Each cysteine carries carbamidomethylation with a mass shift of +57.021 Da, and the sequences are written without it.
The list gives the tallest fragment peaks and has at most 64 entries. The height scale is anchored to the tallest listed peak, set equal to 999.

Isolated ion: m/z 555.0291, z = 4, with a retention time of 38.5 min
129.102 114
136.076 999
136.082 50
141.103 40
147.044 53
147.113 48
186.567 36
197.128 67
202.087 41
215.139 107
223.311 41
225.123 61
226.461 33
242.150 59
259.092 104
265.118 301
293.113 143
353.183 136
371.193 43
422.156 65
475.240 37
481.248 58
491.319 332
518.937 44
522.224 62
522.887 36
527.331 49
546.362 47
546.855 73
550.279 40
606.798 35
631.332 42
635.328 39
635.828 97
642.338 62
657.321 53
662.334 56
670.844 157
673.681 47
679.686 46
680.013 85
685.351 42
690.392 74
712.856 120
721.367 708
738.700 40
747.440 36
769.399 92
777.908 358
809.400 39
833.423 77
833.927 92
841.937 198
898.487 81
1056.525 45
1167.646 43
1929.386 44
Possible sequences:
- YEELQITAGRHGDDLRN[+0.9840]TK | more likely than not, 75%
- YEELQITAGRHGDDLR[+0.9840]NTK | less likely, 10%
Positional isomers that this scan does not fully resolve.
Organism: Homo sapiens | Observed mass: 2216.087 Da
Annotated peaks under the best match:
129.102,y1-H2O
136.076,imm. Y
147.113,y1
197.128,IT-H2O internal
215.139,IT internal
242.150,LQ internal
259.092,EE internal
265.118,a2
293.113,b2
353.183,ELQ-H2O internal
371.193,ELQ internal
422.156,b3
481.248,y13 3+
518.937,y14 3+
606.798,y10 2+
635.328,y11 2+
642.338,y17 3+
657.321,b17 3+
662.334,y12-NH3 2+
670.844,y12 2+
685.351,y18 3+
712.856,y13-NH3 2+
721.367,y13 2+
769.399,y14-NH3 2+
777.908,y14 2+
833.423,y15-NH3 2+
833.927,y15-NH3 2+ isotope
841.937,y15 2+
898.487,y16 2+
1056.525,y9

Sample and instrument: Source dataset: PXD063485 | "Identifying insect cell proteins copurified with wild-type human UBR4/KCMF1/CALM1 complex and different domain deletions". The origin of the sample is Trichoplusia ni. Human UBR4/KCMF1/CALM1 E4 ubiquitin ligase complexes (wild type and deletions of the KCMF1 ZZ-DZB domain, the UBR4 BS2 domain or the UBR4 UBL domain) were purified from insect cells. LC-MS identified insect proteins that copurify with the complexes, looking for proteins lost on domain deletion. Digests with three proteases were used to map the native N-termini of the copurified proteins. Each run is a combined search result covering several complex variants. Digest: trypsin. Acquired on Orbitrap Exploris 480 with HCD.